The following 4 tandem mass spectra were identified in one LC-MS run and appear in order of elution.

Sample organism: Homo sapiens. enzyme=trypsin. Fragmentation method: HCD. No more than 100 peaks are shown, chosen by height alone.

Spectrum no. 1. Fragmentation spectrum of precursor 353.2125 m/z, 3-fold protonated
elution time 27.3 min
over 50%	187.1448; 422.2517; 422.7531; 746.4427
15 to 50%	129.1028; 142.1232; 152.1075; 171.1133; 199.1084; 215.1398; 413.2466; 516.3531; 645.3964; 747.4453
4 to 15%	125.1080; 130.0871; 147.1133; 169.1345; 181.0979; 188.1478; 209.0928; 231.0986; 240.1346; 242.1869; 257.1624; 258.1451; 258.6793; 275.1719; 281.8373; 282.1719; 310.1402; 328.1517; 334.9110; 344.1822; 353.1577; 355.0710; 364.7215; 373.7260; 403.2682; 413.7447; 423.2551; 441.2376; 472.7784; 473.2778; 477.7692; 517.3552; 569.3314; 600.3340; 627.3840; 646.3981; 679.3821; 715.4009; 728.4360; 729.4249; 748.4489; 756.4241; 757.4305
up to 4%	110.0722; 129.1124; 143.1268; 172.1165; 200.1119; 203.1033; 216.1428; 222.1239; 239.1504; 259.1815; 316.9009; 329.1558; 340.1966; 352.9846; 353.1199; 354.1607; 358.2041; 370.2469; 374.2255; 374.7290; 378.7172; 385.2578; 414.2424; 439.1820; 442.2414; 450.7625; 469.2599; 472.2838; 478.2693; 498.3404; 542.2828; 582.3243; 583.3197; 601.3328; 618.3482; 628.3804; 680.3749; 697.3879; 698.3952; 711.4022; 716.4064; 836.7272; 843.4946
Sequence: LTPTELKQK
Reliability: 90%
Mass error: -2.1 ppm
Residues the ladder does not order: none
Fragment assignments: 129.1028 y1-H2O, 130.0871 y1-NH3, 147.1133 y1, 171.1133 int. TP-CO, 172.1165 int. TP-CO isotope, 181.0979 int. TP-H2O, 187.1448 a2, 188.1478 a2 isotope, 199.1084 int. TP, 200.1119 int. TP isotope, 203.1033 int. TE-CO, 215.1398 b2, 216.1428 b2 isotope, 231.0986 int. TE, 242.1869 int. LK, 257.1624 y2-H2O, 258.1451 y2-NH3, 258.6793 y4++, 259.1815 y4++ isotope, 275.1719 y2, 281.8373 y7+++, 282.1719 y7+++ isotope, 310.1402 int. PTE-H2O, 328.1517 int. PTE, 329.1558 int. PTE isotope, 344.1822 int. TEL, 364.7215 y6-H2O++, 370.2469 int. LKQ, 373.7260 y6++, 374.2255 y6++ isotope, 374.7290 y6++ 2nd isotope, 385.2578 y3-H2O, 403.2682 y3, 413.2466 b4, 422.2517 y7++, 422.7531 y7++ isotope, 423.2551 y7++ 2nd isotope, 441.2376 int. PTEL, 442.2414 int. PTEL isotope, 472.7784 y8++, 473.2778 y8++ isotope, 498.3404 y4-H2O, 516.3531 y4, 517.3552 y4 isotope, 542.2828 b5, 569.3314 int. PTELK, 627.3840 y5-H2O, 645.3964 y5, 646.3981 y5 isotope, 697.3879 int. PTELKQ, 698.3952 int. PTELKQ isotope, 728.4360 y6-H2O, 729.4249 y6-NH3, 746.4427 y6, 747.4453 y6 isotope, 748.4489 y6 2nd isotope, 843.4946 y7

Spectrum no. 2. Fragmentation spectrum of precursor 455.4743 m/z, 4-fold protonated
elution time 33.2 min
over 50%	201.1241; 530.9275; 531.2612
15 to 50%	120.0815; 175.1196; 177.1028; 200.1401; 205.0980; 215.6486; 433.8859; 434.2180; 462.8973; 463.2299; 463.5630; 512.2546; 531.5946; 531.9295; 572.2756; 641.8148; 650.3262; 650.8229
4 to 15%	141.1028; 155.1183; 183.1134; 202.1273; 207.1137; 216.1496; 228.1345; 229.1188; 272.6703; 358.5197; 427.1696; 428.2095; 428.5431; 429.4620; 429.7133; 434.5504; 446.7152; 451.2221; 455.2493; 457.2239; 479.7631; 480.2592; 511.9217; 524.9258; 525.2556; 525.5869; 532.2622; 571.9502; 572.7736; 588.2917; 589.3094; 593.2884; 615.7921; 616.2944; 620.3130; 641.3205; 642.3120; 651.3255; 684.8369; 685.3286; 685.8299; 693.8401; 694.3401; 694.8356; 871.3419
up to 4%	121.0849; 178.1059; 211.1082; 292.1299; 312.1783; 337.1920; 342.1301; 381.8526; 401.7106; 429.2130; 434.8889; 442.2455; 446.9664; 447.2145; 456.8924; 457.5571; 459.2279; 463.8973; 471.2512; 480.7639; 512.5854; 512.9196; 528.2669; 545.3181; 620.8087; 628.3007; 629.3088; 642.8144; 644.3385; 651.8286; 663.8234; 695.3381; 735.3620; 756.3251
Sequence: N[Deamidated]LGFSPEDREENVRR
Reliability: 98%
Mass error: +1.3 ppm
Residues the ladder does not order: N1-L2, P6-E7, V13-R14
Fragment assignments: 120.0815 F immonium, 121.0849 F immonium isotope, 175.1196 y1, 177.1028 int. GF-CO, 178.1059 int. GF-CO isotope, 201.1241 a2, 202.1273 a2 isotope, 205.0980 int. GF, 211.1082 b2-H2O, 215.6486 y3++, 216.1496 y3++ isotope, 229.1188 b2, 272.6703 y4++, 292.1299 int. GFS, 337.1920 y5++, 342.1301 int. PED, 358.5197 y8+++, 401.7106 y6++, 433.8859 y10+++, 434.2180 y10+++ isotope, 434.5504 y10+++ 2nd isotope, 434.8889 y10+++ 3rd isotope, 451.2221 prec-NH3++++, 462.8973 y11+++, 463.2299 y11+++ isotope, 463.5630 y11+++ 2nd isotope, 463.8973 y11+++ 3rd isotope, 471.2512 y7-NH3++, 479.7631 y7++, 511.9217 y12+++, 512.2546 y12+++ isotope, 512.5854 y12+++ 2nd isotope, 512.9196 y12+++ 3rd isotope, 528.2669 y8-H2O++, 530.9275 y13+++, 531.2612 y13+++ isotope, 531.5946 y13+++ 2nd isotope, 531.9295 y13+++ 3rd isotope, 593.2884 y9-NH3++, 641.3205 y10-H2O++, 641.8148 y10-NH3++, 642.3120 y10-NH3++ isotope, 642.8144 y10-NH3++ 2nd isotope, 650.3262 y10++, 650.8229 y10++ isotope, 651.3255 y10++ 2nd isotope, 651.8286 y10++ 3rd isotope, 684.8369 y11-H2O++, 685.3286 y11-NH3++, 685.8299 y11-NH3++ isotope, 693.8401 y11++, 694.3401 y11++ isotope, 694.8356 y11++ 2nd isotope, 695.3381 y11++ 3rd isotope

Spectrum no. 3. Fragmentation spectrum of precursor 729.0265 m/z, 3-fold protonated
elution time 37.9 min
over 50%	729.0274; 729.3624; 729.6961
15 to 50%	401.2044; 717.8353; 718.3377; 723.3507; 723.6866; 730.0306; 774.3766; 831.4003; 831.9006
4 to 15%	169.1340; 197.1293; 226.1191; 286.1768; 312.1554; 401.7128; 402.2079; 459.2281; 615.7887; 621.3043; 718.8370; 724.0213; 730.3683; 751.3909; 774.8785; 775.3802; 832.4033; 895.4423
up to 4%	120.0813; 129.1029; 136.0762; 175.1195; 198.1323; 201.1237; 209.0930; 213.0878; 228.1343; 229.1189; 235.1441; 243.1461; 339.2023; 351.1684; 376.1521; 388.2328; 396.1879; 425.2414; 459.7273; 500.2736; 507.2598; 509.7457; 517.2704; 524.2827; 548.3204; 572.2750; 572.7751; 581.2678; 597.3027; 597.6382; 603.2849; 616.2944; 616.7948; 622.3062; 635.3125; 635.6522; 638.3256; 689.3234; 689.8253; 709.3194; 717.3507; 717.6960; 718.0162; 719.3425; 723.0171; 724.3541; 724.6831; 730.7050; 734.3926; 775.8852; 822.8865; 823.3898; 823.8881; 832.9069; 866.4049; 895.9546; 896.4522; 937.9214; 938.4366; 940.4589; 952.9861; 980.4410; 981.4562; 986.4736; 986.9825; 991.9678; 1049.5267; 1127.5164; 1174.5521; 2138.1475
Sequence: [Gln->pyro-Glu]-QGLNKNLGFSPEDREENVR
Reliability: 99%
Mass error: +0.8 ppm
Residues the ladder does not order: Q1-L3, P11-E12, R14-E15, N17-V18
Fragment assignments: 120.0813 F immonium, 175.1195 y1, 228.1343 int. LN, 243.1461 int. NK, 388.2328 y3, 396.1879 b4, 401.7128 y6++, 459.2281 y7++, 459.7273 y7++ isotope, 507.2598 b5-NH3, 517.2704 y4, 524.2827 b5, 572.2750 y9++, 572.7751 y9++ isotope, 615.7887 y10++, 616.2944 y10++ isotope, 616.7948 y10++ 2nd isotope, 621.3043 b6-NH3, 622.3062 b6-NH3 isotope, 635.3125 y16+++, 635.6522 y16+++ isotope, 638.3256 b6, 689.3234 y11++, 689.8253 y11++ isotope, 709.3194 y12-NH3++, 717.8353 y12++, 718.3377 y12++ isotope, 718.8370 y12++ 2nd isotope, 719.3425 y12++ 3rd isotope, 723.0171 prec-H2O+++, 723.3507 prec-NH3+++, 723.6866 prec-NH3+++ isotope, 724.0213 prec-NH3+++ 2nd isotope, 724.3541 prec-NH3+++ 3rd isotope, 729.0274 prec+++, 729.3624 prec+++ isotope, 729.6961 prec+++ 2nd isotope, 730.0306 prec+++ 3rd isotope, 774.3766 y13++, 774.8785 y13++ isotope, 775.3802 y13++ 2nd isotope, 775.8852 y13++ 3rd isotope, 822.8865 y14-NH3++, 823.3898 y14-NH3++ isotope, 823.8881 y14-NH3++ 2nd isotope, 831.4003 y14++, 831.9006 y14++ isotope, 832.4033 y14++ 2nd isotope, 832.9069 y14++ 3rd isotope, 895.4423 y15++

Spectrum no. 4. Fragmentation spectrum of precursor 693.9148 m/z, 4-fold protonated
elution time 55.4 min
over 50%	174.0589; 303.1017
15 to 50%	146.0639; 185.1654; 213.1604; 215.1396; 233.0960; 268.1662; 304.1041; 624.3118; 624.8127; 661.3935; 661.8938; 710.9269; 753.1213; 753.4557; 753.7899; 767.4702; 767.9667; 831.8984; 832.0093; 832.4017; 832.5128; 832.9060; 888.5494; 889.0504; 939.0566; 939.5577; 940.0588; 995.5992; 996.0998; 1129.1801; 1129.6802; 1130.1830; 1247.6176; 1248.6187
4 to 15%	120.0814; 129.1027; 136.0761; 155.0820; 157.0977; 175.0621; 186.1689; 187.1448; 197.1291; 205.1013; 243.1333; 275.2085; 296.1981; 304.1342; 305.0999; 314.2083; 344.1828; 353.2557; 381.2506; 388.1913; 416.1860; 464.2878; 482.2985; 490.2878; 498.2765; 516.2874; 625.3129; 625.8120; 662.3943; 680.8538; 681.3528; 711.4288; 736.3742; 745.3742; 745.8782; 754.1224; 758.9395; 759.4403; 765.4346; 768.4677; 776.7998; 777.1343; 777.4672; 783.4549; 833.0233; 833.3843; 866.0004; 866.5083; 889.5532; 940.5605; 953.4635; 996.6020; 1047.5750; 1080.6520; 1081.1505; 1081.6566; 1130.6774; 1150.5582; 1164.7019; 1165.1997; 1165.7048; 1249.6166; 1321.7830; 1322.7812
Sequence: VLTMAPGLITLEIVPFRVAAYNKKK
Reliability: 99%
Mass error: +6.0 ppm
Residues the ladder does not order: V1-L2, G7-L8, T10-E12, P15-K23
Fragment assignments: 120.0814 F immonium, 129.1027 y1-H2O, 136.0761 Y immonium, 185.1654 a2, 186.1689 a2 isotope, 213.1604 b2, 268.1662 int. PGL, 275.2085 y2, 296.1981 b3-H2O, 304.1342 int. TMA, 314.2083 b3, 344.1828 int. TLE, 381.2506 int. PGLI, 482.2985 int. PGLIT, 498.2765 b5-H2O, 516.2874 b5, 661.3935 y11++, 661.8938 y11++ isotope, 662.3943 y11++ 2nd isotope, 710.9269 y12++, 711.4288 y12++ isotope, 753.1213 y20+++, 753.4557 y20+++ isotope, 753.7899 y20+++ 2nd isotope, 754.1224 y20+++ 3rd isotope, 765.4346 b8-H2O, 767.4702 y13++, 767.9667 y13++ isotope, 768.4677 y13++ 2nd isotope, 776.7998 y21+++, 777.1343 y21+++ isotope, 777.4672 y21+++ 2nd isotope, 939.0566 y16++, 939.5577 y16++ isotope, 940.0588 y16++ 2nd isotope, 940.5605 y16++ 3rd isotope, 995.5992 y17++, 996.0998 y17++ isotope, 996.6020 y17++ 2nd isotope, 1080.6520 y19++, 1081.1505 y19++ isotope, 1081.6566 y19++ 2nd isotope, 1129.1801 y20++, 1129.6802 y20++ isotope, 1130.1830 y20++ 2nd isotope, 1130.6774 y20++ 3rd isotope, 1164.7019 y21++, 1165.1997 y21++ isotope, 1165.7048 y21++ 2nd isotope, 1321.7830 y11, 1322.7812 y11 isotope